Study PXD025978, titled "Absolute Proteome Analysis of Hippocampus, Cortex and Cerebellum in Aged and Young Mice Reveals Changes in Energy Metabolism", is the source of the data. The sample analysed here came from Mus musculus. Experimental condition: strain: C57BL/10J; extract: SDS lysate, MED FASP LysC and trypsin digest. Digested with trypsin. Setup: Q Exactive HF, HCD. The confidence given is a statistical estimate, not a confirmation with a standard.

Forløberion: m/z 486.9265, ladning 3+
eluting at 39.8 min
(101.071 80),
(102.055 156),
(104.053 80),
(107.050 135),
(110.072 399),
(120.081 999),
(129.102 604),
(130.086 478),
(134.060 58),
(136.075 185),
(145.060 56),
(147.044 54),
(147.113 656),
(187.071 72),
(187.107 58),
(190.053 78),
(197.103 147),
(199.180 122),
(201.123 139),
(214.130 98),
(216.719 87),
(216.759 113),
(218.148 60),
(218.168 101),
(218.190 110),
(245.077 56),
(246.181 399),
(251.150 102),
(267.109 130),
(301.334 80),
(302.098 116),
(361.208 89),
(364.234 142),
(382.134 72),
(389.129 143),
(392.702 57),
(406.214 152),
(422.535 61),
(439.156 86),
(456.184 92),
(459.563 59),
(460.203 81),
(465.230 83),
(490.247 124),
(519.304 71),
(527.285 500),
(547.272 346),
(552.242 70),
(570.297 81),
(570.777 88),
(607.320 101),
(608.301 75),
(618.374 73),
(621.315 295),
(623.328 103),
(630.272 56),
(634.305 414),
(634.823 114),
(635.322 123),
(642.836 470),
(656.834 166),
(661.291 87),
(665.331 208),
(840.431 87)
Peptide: GRPGIIRGMDMGAK (90%)
Molecular formula: C60H107N21O17S2; Precursor mass error: -1.3 ppm; Intensity explained: 32%; Backbone bonds with an ion: 4 of 13; Taxon: Mus musculus; Precursor neutral mass: 1457.758 Da; Stretches of unproven order: G1-R2, P3-D10, M11-G12
Annotated peaks: imm. M = 104.05, y1-H2O = 129.10, y1-NH3 = 130.09, y1 = 147.11, b2-NH3 = 197.10, y2-NH3 = 201.12, b2 = 214.13, y2 = 218.15, y4 = 406.21, b10++ = 527.29, b12++ = 621.32, y12++ = 623.33, b13++ = 656.83